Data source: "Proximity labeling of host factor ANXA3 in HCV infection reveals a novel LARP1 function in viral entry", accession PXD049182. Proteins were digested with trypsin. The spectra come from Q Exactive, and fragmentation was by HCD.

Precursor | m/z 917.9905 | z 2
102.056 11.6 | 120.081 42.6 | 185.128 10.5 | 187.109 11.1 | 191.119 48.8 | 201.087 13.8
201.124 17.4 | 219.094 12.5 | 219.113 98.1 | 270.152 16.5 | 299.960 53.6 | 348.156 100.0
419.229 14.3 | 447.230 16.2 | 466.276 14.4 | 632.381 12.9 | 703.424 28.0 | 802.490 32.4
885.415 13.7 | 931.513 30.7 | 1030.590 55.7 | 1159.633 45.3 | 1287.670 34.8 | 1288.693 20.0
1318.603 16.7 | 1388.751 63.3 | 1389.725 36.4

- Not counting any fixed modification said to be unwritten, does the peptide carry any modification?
  Yes. To be listed: a heavy SILAC label on R12 and a heavy SILAC label on K16.

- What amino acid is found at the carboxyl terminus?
  It is lysine (K).

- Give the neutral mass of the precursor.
  Using (m/z − 1.00728) × 2, the mass is 1833.966 Da.

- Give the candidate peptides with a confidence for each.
  1. FAEVTQEVEVAR(+10.01)PVDK(+8.01): 99%

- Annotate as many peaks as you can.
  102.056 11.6 imm E | 120.081 42.6 imm F | 185.128 10.5 unassigned | 187.109 11.1 unassigned | 191.119 48.8 a2 | 201.087 13.8 AE internal
201.124 17.4 VT internal | 219.094 12.5 unassigned | 219.113 98.1 b2 | 270.152 16.5 y2 | 299.960 53.6 unassigned | 348.156 100.0 b3
419.229 14.3 a4 | 447.230 16.2 b4 | 466.276 14.4 y4 | 632.381 12.9 y5 | 703.424 28.0 y6 | 802.490 32.4 y7
885.415 13.7 unassigned | 931.513 30.7 unassigned | 1030.590 55.7 y9 | 1159.633 45.3 y10 | 1287.670 34.8 unassigned | 1288.693 20.0 unassigned
1318.603 16.7 unassigned | 1388.751 63.3 y12 | 1389.725 36.4 unassigned

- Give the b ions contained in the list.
  b2, b3 and b4.